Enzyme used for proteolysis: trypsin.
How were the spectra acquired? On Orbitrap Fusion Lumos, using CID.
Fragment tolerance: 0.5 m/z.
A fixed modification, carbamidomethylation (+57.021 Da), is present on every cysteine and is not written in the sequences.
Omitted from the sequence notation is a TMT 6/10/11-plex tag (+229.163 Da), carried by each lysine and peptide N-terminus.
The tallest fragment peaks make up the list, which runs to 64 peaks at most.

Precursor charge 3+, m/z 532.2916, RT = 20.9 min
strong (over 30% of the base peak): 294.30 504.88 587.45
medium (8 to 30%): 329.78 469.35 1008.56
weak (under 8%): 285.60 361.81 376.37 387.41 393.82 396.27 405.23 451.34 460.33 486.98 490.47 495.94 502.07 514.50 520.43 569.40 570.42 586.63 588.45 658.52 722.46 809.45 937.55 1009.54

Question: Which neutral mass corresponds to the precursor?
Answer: Multiplying (m/z − 1.00728) by 3 gives a neutral mass of 1593.853 Da.

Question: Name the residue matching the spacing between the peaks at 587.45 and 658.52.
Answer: For a gap of 71.07, the match is alanine (A), with residue mass 71.04.

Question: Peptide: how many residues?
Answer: Length: 12 residues.

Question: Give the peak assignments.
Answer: 376.37 y(1) | 490.47 y(2) | 587.45 y(3) | 294.30 y(3)²⁺ | 658.52 y(4) | 329.78 y(4)²⁺ | 722.46 b(6) | 361.81 b(6)²⁺ | 809.45 b(7) | 937.55 b(8) | 469.35 b(8)²⁺ | 1008.56 b(9) | 504.88 b(9)²⁺ | 396.27 b(7)-H2O²⁺ | 460.33 b(8)-H2O²⁺ | 495.94 b(9)-H2O²⁺ | 588.45 y(3)+i | 1009.54 b(9)+i

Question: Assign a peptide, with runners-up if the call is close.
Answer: GGYAGSSQAPNK (prob. 99%)

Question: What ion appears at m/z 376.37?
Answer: The identity of the m/z 376.37 peak is y(1): the last residue (K), charge 1+.

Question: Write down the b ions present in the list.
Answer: b6, b7, b8 and b9.